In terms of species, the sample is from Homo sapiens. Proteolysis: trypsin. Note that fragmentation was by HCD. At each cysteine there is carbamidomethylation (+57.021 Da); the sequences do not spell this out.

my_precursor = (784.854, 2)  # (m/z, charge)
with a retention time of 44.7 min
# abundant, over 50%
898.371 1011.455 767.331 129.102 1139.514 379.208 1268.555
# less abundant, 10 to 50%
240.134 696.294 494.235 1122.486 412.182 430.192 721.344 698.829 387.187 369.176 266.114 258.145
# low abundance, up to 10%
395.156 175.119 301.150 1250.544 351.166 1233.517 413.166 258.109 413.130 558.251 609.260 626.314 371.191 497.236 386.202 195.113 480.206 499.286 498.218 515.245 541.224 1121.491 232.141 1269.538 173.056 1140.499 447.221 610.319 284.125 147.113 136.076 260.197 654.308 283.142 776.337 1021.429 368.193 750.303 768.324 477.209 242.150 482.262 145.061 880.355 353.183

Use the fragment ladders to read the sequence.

The precursor is at m/z 784.854, its charge is 2+, and its neutral mass is 1567.693 Da.

y series, C-terminal residue first, counted from water plus a proton (19.018):
y1 175.119: +156.101 = R
y2 232.141: +57.022 = G
y3 379.208: +147.067 = F
y4 494.235: +115.027 = D
y5 609.260: +115.025 = D
y6 696.294: +87.034 = S
y7 767.331: +71.037 = A
y8 898.371: +131.040 = M
y9 1011.455: +113.084 = L/I
y10 1139.514: +128.059 = Q
y11 1268.555: +129.041 = E
Spacing between the final y ion and MH+: 300.15 = a stretch of undetermined residues

From the N-terminus, the b series, with one proton (1.007) as its origin:
b 173.056: +172.049 = possibly D + G
b 301.150: +128.094 = K
b 430.192: +129.042 = E
b 558.251: +128.059 = Q

Combined: <gap 172.049>KEQLMASDDFGR. These steps give only the mass of each gap. L stands for leucine or isoleucine, which have the same mass.

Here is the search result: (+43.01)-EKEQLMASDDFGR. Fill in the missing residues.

172.049 Da is (+43.01)-E, whose residues add up to 172.048.
Calculated mass 1567.694 Da; observed 1567.693 Da.

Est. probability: 99%
Identified fragments:
- a(1), 145.061
- b(1), 173.056
- y(1), 175.119
- y(2), 232.141
- int. KE-H2O, 240.134
- int. QL, 242.150
- int. EQ, 258.109
- int. KE, 258.145
- b(2)-H2O, 283.142
- b(2)-NH3, 284.125
- b(2), 301.150
- int. EQL-H2O, 353.183
- int. KEQ-H2O, 368.193
- int. EQL, 371.191
- y(3), 379.208
- int. KEQ, 386.202
- b(3)-H2O, 412.182
- b(3)-NH3, 413.166
- b(3), 430.192
- y(4)-NH3, 477.209
- y(4), 494.235
- int. KEQL, 499.286
- b(4)-NH3, 541.224
- b(4), 558.251
- y(5), 609.260
- b(5)-NH3, 654.308
- y(6), 696.294
- y(12)²⁺, 698.829
- y(7)-NH3, 750.303
- y(7), 767.331
- p-NH3²⁺, 776.337
- y(8)-H2O, 880.355
- y(8), 898.371
- y(9), 1011.455
- y(10)-NH3, 1122.486
- y(10), 1139.514
- y(11)-H2O, 1250.544
- y(11), 1268.555